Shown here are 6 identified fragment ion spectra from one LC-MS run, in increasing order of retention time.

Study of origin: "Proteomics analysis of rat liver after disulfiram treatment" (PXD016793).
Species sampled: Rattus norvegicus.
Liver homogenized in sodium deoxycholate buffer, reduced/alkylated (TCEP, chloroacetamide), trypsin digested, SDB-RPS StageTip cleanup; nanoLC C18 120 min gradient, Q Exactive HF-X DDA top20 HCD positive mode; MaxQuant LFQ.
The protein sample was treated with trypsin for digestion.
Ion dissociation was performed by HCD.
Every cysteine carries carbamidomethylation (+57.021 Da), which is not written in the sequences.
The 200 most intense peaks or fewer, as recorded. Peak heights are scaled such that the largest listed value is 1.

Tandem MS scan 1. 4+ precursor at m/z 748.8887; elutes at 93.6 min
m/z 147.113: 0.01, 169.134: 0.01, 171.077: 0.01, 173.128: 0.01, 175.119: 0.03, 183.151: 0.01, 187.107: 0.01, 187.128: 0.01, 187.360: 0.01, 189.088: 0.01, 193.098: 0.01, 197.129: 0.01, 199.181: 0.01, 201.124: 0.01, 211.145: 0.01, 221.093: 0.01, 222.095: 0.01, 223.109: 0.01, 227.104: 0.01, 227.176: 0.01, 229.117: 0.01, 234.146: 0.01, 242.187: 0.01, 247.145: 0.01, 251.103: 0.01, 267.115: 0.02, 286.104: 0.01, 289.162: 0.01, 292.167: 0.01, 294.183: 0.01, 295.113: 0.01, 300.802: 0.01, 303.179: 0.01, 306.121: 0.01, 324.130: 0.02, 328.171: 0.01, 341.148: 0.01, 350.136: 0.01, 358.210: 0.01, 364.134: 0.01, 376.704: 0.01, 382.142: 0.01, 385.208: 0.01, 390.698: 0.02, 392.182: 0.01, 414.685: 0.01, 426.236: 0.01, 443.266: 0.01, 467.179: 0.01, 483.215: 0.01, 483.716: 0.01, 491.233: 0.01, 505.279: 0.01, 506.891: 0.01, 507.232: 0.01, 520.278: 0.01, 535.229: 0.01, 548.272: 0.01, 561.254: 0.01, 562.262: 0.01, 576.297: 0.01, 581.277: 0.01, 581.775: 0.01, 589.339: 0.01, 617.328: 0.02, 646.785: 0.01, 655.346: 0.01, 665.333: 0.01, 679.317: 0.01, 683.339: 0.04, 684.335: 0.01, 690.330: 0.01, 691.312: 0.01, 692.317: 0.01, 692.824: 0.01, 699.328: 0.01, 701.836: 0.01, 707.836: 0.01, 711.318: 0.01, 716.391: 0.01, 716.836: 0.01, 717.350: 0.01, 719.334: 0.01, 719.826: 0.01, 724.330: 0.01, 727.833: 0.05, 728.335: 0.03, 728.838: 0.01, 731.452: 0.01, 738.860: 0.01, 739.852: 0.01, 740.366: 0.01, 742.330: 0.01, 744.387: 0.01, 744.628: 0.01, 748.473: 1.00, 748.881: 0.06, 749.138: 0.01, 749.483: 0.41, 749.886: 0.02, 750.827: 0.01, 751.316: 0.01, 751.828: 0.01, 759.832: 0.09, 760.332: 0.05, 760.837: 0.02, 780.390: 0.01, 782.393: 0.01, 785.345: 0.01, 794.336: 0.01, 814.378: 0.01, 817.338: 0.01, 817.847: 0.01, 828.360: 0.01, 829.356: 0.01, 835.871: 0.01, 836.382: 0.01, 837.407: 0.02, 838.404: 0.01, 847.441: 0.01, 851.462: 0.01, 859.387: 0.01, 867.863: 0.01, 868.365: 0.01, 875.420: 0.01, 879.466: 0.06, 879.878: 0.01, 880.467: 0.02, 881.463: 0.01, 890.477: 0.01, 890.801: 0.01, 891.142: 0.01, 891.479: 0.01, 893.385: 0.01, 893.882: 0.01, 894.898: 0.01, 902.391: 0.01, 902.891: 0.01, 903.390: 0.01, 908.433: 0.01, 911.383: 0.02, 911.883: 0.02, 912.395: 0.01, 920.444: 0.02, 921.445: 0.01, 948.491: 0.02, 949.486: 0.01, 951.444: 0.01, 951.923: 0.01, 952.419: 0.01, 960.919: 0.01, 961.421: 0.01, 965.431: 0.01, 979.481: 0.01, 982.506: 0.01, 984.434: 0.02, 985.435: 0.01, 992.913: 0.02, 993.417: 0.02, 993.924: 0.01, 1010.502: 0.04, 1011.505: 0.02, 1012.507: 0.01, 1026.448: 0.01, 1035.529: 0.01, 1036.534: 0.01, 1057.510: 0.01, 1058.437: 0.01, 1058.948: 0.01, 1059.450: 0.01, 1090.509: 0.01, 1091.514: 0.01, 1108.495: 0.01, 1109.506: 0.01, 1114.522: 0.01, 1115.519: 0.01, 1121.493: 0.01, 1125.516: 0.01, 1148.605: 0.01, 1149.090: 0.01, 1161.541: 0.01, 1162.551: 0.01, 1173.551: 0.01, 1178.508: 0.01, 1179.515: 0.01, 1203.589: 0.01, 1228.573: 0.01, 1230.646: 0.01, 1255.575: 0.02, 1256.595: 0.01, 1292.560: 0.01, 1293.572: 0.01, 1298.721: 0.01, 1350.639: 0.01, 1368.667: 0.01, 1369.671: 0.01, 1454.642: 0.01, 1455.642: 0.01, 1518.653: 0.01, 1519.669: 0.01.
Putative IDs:
- EGHPIYPQLRPGYIPIPVHHEGSENR [good]
Mods: none
Calculated mass: 2991.5104 Da
Precursor mass error: +5.1 ppm
Bond coverage: 10 of 25
Precursor neutral mass: 2991.526 Da
Residues the ladder does not order: E1-H3, P4-Y6, P7-L9, R10-I16, P17-V18, G22-E24
Ions assigned: 175.119 y1, 289.162 y2, 562.262 y5, 691.312 y6, 828.360 y7, 414.685 y7++, 965.431 y8, 483.215 y8++, 1161.541 y10, 581.277 y10++, 1148.605 y20++, 890.477 y23+++, 324.130 b3, 1035.529 b9, 306.121 b3-H2O, 679.317 b6-H2O, 744.387 precursor-H2O++++, 744.628 precursor-NH3++++, 483.716 y8++ iso1, 581.775 y10++ iso1, 692.317 y6 iso1, 829.356 y7 iso1, 1036.534 b9 iso1, 1162.551 y10 iso1
Looks chimeric with: YKVEYPVMYSTDPENGHM(ox)FNCIQR, 4+, precursor 749.34. Ions: 292.167 b2, 303.179 y2, 520.278 b4, 576.297 y4, 683.339 b5, 837.407 y6, 879.466 b7, 1010.502 b8, 1292.560 y10, 1518.653 y12

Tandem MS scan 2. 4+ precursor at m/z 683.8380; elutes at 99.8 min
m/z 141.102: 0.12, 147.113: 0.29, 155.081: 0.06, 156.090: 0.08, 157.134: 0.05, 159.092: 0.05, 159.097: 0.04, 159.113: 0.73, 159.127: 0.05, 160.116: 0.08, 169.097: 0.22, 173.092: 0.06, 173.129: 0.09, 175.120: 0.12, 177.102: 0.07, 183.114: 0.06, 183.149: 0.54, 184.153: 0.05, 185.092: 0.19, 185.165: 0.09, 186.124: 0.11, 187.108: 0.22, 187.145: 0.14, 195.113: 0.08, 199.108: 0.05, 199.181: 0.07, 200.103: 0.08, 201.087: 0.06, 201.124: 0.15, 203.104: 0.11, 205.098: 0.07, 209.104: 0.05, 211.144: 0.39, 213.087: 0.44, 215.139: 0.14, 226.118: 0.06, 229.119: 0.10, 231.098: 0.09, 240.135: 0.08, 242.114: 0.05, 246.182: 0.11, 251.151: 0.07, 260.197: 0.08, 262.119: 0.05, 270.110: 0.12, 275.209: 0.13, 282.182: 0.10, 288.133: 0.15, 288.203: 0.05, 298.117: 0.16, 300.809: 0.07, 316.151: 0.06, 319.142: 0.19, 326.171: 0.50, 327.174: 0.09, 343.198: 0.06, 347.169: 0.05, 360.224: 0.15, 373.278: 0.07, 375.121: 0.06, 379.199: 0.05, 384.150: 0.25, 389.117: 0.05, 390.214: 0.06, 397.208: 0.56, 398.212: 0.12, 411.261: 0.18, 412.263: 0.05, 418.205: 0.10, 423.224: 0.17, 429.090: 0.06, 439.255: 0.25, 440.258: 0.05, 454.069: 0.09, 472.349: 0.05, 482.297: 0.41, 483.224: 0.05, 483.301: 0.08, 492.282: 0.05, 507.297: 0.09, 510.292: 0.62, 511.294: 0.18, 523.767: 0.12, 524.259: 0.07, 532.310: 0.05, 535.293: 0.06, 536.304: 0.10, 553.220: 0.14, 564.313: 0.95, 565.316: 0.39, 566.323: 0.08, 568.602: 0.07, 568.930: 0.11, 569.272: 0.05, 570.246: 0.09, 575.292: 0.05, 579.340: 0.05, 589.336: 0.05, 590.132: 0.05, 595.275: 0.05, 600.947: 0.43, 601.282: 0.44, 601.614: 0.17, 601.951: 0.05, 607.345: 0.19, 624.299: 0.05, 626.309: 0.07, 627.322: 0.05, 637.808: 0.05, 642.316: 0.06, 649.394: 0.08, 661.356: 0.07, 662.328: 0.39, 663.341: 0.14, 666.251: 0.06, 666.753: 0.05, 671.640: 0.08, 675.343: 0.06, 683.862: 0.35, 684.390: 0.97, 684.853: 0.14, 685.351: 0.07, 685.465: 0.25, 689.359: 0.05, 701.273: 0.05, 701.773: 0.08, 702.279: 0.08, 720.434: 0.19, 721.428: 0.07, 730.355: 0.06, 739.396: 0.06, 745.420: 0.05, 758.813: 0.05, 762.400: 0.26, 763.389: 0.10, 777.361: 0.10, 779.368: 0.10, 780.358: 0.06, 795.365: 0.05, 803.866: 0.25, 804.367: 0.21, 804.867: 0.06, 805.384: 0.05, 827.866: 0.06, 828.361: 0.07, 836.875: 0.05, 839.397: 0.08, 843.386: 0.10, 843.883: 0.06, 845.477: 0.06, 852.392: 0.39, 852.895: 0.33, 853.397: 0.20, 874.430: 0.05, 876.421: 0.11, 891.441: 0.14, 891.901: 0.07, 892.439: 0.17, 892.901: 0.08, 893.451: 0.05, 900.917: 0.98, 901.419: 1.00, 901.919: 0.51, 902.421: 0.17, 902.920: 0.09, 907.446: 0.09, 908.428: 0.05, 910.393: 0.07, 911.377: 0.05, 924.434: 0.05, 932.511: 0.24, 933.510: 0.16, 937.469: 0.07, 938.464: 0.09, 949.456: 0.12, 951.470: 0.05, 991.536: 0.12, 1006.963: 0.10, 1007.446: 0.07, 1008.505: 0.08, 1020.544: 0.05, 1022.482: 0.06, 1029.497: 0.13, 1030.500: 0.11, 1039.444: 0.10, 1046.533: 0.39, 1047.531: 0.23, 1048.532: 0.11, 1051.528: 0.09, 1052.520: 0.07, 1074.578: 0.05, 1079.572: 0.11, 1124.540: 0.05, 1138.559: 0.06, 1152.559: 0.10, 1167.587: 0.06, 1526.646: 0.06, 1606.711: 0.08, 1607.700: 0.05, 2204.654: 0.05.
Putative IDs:
- APLDIPIPDPPPKDDEMETEQEKK [firm]
Mods: none
Calculated mass: 2731.3262 Da
Precursor mass error: -1.2 ppm
Bond coverage: 16 of 23
Precursor neutral mass: 2731.323 Da
Residues the ladder does not order: A1-P2, P8-D9, P12-E16, Q21-E22
Ions assigned: 147.113 y1, 275.209 y2, 532.310 y4, 661.356 y5, 762.400 y6, 891.441 y7, 1022.482 y8, 1606.711 y13, 803.866 y13++, 852.392 y14++, 568.602 y14+++, 900.917 y15++, 600.947 y15+++, 1006.963 y17++, 671.640 y17+++, 169.097 b2, 282.182 b3, 397.208 b4, 510.292 b5, 607.345 b6, 720.434 b7, 932.511 b9, 795.365 y13-NH3++, 843.386 y14-H2O++, 891.901 y15-H2O++, 379.199 b4-H2O, 492.282 b5-H2O, 589.336 b6-H2O, 141.102 a2, 482.297 a5, 326.171 internal PLD, 423.224 internal PIPD, 439.255 internal PLDI, 536.304 internal PLDIP, 649.394 internal PLDIPI, 327.174 internal PLD iso1, 398.212 b4 iso1, 440.258 internal PLDI iso1, 483.301 a5 iso1, 511.294 b5 iso1, 601.282 y15+++ iso1, 601.614 y15+++ iso2, 601.951 y15+++ iso3, 804.367 y13++ iso1, 804.867 y13++ iso2, 843.883 y14-H2O++ iso1, 852.895 y14++ iso1, 853.397 y14++ iso2, 901.419 y15++ iso1, 901.919 y15++ iso2, 902.421 y15++ iso3, 933.510 b9 iso1

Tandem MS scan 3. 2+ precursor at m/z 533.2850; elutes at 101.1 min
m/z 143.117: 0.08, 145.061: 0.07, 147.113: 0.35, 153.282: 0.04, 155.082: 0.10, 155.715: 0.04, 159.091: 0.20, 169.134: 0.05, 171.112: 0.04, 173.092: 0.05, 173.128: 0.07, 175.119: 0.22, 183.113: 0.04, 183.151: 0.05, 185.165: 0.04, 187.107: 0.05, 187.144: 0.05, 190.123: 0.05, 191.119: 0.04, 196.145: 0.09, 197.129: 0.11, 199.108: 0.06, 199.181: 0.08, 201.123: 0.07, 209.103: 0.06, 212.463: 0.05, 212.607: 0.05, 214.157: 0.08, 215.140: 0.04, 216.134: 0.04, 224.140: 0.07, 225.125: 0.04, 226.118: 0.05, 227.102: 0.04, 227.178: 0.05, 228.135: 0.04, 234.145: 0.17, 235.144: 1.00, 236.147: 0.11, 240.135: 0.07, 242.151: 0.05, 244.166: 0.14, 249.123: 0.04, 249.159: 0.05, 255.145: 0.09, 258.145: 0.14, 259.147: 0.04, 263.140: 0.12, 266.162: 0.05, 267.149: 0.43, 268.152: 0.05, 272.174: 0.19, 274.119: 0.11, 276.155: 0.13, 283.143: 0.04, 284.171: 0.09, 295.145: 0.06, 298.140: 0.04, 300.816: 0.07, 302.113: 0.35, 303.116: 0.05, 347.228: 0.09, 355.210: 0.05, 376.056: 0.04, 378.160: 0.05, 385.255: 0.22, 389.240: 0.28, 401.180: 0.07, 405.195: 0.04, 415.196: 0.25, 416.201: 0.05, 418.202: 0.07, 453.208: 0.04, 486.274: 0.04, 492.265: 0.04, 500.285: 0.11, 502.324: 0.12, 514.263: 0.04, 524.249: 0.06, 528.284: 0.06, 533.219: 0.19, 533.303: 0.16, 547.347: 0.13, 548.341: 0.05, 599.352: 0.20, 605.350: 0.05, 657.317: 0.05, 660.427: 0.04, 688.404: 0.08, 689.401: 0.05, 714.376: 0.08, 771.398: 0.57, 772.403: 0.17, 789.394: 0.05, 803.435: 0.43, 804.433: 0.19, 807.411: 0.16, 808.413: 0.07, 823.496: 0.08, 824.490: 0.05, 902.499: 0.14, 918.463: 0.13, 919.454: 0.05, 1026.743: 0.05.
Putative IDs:
- YVDWILEK [firm]
Mods: none
Calculated mass: 1064.5542 Da
Precursor mass error: +1.1 ppm
Bond coverage: 7 of 7
Precursor neutral mass: 1064.555 Da
Residues the ladder does not order: none
Ions assigned: 147.113 y1, 276.155 y2, 389.240 y3, 502.324 y4, 688.404 y5, 803.435 y6, 902.499 y7, 263.140 b2, 919.454 b7, 258.145 y2-H2O, 235.144 a2, 401.180 internal VDW, 415.196 internal DWI, 514.263 internal VDWI, 528.284 internal DWIL, 159.091 imm(W), 236.147 a2 iso1, 259.147 y2-H2O iso1, 416.201 internal DWI iso1, 689.401 y5 iso1, 804.433 y6 iso1

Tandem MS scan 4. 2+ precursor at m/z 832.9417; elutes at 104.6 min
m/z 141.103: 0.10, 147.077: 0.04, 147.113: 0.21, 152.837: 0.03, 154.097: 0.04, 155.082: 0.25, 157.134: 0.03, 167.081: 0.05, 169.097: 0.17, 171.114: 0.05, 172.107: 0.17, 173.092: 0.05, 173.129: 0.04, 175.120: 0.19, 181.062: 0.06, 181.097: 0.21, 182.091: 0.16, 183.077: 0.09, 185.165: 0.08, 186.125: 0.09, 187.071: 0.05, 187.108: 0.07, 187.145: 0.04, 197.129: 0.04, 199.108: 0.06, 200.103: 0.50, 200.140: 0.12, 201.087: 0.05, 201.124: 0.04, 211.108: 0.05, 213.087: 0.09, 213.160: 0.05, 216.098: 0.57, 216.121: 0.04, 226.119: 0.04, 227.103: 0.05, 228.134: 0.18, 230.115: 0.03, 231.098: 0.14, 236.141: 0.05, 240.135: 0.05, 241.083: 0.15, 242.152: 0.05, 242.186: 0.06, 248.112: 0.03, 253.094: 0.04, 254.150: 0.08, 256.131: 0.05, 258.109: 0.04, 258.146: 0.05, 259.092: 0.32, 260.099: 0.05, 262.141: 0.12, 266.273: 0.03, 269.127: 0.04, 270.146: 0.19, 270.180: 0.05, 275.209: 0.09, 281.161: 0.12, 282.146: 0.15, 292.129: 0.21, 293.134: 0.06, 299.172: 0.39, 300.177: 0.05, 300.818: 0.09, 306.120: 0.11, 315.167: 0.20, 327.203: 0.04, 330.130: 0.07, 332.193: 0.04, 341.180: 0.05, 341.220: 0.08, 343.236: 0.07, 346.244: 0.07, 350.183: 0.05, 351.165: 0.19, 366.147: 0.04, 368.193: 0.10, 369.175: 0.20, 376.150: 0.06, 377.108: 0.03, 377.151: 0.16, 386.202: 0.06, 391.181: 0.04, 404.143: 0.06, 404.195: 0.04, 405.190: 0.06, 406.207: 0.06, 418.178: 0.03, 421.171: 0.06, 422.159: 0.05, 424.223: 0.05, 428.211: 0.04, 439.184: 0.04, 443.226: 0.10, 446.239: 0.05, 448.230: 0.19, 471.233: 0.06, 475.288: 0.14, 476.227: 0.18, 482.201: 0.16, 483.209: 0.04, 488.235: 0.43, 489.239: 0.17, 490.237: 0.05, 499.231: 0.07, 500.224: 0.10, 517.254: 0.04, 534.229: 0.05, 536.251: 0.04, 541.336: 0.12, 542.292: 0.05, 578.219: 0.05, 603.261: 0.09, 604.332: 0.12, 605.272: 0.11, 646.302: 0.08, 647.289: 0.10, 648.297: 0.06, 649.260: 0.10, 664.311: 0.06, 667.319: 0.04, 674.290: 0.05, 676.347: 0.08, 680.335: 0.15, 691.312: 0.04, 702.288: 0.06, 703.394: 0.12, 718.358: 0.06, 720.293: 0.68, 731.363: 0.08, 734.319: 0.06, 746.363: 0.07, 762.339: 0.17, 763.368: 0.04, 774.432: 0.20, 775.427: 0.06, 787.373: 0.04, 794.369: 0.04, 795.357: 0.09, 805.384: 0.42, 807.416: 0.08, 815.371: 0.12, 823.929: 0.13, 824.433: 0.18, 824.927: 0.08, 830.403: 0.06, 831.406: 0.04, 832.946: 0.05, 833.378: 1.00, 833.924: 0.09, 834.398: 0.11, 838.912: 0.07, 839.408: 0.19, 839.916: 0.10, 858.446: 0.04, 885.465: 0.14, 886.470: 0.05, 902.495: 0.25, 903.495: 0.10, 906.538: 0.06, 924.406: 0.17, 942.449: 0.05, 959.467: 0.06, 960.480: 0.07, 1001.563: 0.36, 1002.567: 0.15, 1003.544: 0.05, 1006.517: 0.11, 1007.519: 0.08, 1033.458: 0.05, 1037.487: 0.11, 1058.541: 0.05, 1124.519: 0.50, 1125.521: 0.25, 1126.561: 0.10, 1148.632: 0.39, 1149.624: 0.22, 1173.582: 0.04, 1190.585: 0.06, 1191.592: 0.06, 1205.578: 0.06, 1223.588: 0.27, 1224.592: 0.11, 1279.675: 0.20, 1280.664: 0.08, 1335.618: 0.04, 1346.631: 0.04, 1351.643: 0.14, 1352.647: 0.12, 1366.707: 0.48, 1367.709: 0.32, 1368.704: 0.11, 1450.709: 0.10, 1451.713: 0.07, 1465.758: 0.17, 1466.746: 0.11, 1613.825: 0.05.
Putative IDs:
- QAVSMFVQAVEEAKK [firm]
Mods: none
Calculated mass: 1663.8603 Da
Precursor mass error: +5.1 ppm
Bond coverage: 13 of 14
Precursor neutral mass: 1663.869 Da
Residues the ladder does not order: Q1-A2
Ions assigned: 147.113 y1, 275.209 y2, 346.244 y3, 475.288 y4, 604.332 y5, 703.394 y6, 774.432 y7, 902.495 y8, 1001.563 y9, 1148.632 y10, 1279.675 y11, 1366.707 y12, 1465.758 y13, 200.103 b2, 299.172 b3, 386.202 b4, 664.311 b6, 1190.585 b11, 885.465 y8-NH3, 182.091 b2-H2O, 183.077 b2-NH3, 281.161 b3-H2O, 282.146 b3-NH3, 368.193 b4-H2O, 369.175 b4-NH3, 499.231 b5-H2O, 500.224 b5-NH3, 646.302 b6-H2O, 647.289 b6-NH3, 746.363 b7-NH3, 172.107 a2, 823.929 precursor-H2O++, 824.433 precursor-NH3++, 240.135 internal AVS-H2O, 258.146 internal AVS, 330.130 internal EEA, 366.147 internal SMF, 428.211 internal QAVE, 446.239 internal FVQA, 300.177 b3 iso1, 648.297 b6-NH3 iso1, 886.470 y8-NH3 iso1, 903.495 y8 iso1, 1002.567 y9 iso1, 1191.592 b11 iso1, 1367.709 y12 iso1, 1368.704 y12 iso2
Looks chimeric with: SQVQVSLEDYINDR, 2+, precursor 833.40. Ions: 175.120 y1, 216.098 b2, 315.167 b3, 443.226 b4, 542.292 b5, 680.335 y5, 924.406 y7, 1037.487 y8, 1124.519 y9, 1223.588 y10, 1351.643 y11, 1450.709 y12

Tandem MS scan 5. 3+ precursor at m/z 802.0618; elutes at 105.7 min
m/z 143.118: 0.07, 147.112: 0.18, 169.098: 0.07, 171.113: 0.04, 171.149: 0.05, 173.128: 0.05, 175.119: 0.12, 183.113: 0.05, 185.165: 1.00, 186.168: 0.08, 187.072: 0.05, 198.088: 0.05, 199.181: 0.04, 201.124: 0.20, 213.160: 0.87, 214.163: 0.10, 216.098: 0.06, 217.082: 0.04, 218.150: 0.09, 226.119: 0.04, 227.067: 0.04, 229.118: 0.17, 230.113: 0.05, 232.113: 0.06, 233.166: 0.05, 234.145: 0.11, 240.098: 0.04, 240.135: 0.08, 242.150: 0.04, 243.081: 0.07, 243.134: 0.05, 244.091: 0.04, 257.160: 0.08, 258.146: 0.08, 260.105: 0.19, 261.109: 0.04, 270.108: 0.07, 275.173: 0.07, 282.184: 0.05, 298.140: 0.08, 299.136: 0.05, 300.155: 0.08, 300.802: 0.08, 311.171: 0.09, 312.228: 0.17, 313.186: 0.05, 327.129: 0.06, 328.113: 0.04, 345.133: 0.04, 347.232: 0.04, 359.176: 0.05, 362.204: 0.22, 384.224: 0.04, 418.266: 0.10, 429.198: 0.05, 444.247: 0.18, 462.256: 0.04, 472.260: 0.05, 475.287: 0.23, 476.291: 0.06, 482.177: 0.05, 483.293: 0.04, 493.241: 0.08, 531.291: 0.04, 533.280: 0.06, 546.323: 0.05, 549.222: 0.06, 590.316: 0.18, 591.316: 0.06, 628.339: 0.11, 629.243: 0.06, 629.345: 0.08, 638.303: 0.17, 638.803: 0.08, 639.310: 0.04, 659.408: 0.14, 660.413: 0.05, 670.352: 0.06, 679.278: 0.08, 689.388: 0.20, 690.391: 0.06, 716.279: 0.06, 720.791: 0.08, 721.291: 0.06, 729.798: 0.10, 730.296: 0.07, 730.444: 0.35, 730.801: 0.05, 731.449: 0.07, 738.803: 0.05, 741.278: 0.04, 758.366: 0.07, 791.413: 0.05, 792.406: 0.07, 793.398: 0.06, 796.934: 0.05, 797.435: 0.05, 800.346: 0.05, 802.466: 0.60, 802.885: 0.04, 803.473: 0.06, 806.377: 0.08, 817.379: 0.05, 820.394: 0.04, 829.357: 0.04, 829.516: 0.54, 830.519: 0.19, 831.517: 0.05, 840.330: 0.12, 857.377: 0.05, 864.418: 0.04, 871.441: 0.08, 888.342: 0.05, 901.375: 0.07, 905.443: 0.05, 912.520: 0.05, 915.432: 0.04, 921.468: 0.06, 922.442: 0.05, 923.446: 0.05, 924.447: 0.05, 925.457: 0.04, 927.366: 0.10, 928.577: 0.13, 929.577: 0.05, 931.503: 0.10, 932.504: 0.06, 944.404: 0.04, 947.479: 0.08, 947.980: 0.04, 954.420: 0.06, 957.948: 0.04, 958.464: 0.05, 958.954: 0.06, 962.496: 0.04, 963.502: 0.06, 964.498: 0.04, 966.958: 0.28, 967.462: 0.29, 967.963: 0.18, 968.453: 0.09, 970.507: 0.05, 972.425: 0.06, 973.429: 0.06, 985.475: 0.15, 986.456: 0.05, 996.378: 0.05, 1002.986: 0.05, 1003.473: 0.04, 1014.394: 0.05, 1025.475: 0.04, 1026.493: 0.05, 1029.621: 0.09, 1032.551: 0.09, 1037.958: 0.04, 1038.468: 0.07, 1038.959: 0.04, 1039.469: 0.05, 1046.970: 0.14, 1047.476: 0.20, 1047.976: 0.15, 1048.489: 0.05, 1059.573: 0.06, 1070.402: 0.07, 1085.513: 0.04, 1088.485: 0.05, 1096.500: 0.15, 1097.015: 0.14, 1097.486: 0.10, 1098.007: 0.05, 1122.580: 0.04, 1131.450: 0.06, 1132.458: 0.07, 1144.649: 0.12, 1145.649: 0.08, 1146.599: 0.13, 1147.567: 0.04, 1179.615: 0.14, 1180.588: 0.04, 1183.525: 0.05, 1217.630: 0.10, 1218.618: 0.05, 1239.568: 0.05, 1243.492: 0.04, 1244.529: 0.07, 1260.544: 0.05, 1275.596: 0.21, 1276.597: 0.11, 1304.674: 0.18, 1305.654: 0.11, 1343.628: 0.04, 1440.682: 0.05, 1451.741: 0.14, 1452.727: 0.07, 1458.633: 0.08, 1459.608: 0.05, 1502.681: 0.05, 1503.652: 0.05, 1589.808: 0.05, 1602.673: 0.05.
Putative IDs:
- LVVCPSCHFSANTEIVDLSQK [firm]
Mods: only the fixed ones
Calculated mass: 2403.1563 Da
Precursor mass error: +3.0 ppm
Bond coverage: 16 of 20
Precursor neutral mass: 2403.164 Da
Residues the ladder does not order: L1-V2, P5-H8
Ions assigned: 147.112 y1, 275.173 y2, 362.204 y3, 475.287 y4, 590.316 y5, 689.388 y6, 931.503 y8, 1032.551 y9, 1146.599 y10, 1217.630 y11, 1304.674 y12, 1451.741 y13, 966.958 y17++, 1046.970 y18++, 1096.500 y19++, 213.160 b2, 312.228 b3, 472.260 b4, 1602.673 b14, 257.160 y2-H2O, 258.146 y2-NH3, 957.948 y17-H2O++, 958.464 y17-NH3++, 1037.958 y18-H2O++, 1038.468 y18-NH3++, 185.165 a2, 359.176 internal VVC, 716.279 internal PSCHFS, 186.168 a2 iso1, 214.163 b2 iso1, 476.291 y4 iso1, 591.316 y5 iso1, 690.391 y6 iso1, 932.504 y8 iso1, 967.462 y17++ iso1, 967.963 y17++ iso2, 1047.476 y18++ iso1, 1047.976 y18++ iso2

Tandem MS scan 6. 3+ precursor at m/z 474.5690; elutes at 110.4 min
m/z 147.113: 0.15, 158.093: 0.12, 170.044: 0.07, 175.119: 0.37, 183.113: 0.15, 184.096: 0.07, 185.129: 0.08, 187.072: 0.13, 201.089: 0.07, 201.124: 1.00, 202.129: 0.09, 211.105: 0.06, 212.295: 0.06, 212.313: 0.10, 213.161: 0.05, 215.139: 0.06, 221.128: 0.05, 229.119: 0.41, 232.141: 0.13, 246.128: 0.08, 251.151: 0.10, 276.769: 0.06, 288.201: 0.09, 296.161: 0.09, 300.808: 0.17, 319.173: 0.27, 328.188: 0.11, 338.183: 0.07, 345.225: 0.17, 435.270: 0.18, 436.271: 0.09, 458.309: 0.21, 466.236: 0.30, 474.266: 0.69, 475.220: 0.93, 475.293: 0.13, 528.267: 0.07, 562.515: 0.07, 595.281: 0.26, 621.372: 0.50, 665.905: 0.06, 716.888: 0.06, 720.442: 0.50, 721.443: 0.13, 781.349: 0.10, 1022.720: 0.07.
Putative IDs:
- EALVDLGEEFSGR [firm]
Mods: none
Calculated mass: 1420.6834 Da
Precursor mass error: +1.2 ppm
Bond coverage: 7 of 12
Precursor neutral mass: 1420.685 Da
Residues the ladder does not order: E1-A2, L3-D5, G7-E8, E9-F10
Ions assigned: 175.119 y1, 232.141 y2, 319.173 y3, 595.281 y5, 781.349 y7, 201.089 b2, 528.267 b5, 158.093 y1-NH3, 296.161 b3-H2O, 328.188 internal LVD